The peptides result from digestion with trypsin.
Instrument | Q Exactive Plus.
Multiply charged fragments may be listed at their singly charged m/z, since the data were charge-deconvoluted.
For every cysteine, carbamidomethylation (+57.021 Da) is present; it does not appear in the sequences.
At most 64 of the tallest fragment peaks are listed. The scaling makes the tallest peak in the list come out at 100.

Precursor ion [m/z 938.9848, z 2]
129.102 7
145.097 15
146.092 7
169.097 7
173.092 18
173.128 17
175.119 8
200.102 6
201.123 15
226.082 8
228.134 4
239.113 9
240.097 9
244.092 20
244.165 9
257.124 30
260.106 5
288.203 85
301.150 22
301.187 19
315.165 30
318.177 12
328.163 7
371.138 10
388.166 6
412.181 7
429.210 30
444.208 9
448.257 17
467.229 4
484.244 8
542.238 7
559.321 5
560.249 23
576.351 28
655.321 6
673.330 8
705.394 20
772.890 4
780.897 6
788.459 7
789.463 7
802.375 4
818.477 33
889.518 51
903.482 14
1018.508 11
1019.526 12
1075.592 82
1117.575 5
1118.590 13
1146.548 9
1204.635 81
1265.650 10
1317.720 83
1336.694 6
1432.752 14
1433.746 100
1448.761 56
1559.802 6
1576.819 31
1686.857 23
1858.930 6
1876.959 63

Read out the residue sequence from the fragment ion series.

From precursor m/z 938.9848 and charge 2+, the neutral mass comes to 1875.955 Da.

The y ladder begins at 19.018 (water plus a proton) and is read from the C-terminus:
y2 244.165: +225.147 = a mass that would fit K + P
y3 301.187: +57.022 = G
y4 448.257: +147.070 = F
y5 576.351: +128.094 = K
y6 705.394: +129.043 = E
y7 818.477: +113.083 = L/I
y8 889.518: +71.041 = A
y9 1075.592: +186.074 = W
y10 1204.635: +129.043 = E
y11 1317.720: +113.085 = L/I
y12 1448.761: +131.041 = M
y13 1576.819: +128.058 = Q
From the final y ion to the full peptide (MH+): 300.14 = a gap, left open

b ions read from the N-terminal end; the starting point is a proton (1.007):
b2 173.092: +172.085 = a mass that would fit A + T
b3 301.150: +128.058 = Q
b4 429.210: +128.060 = Q
b5 560.249: +131.039 = M
b6 673.330: +113.081 = L/I
b7 802.375: +129.045 = E

That gives [gap 172.085]QQMLEWALEKFG[gap 225.147]; these steps do not settle the rest. Any L could be I.

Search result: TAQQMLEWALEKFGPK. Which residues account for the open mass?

172.085 Da is TA, whose residues add up to 172.085.
225.147 Da is PK, whose residues add up to 225.148.
The peptide's calculated mass is 1875.955 Da.

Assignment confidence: 0.99
Annotated peaks: 129.102 -> y1-H2O, 145.097 -> a2, 173.092 -> b2, 200.102 -> int(AQ), 244.165 -> y2, 257.124 -> int(QQ), 260.106 -> int(QM), 301.150 -> b3, 301.187 -> y3, 328.163 -> int(AQQ), 388.166 -> int(QQM), 412.181 -> b4-NH3, 429.210 -> b4, 448.257 -> y4, 542.238 -> b5-H2O, 559.321 -> y5-NH3, 560.249 -> b5, 576.351 -> y5, 655.321 -> b6-H2O, 673.330 -> b6, 705.394 -> y6, 802.375 -> b7, 818.477 -> y7, 889.518 -> y8, 1075.592 -> y9, 1204.635 -> y10, 1317.720 -> y11, 1448.761 -> y12, 1559.802 -> y13-NH3, 1576.819 -> y13, 1686.857 -> y14-H2O, 1876.959 -> precursor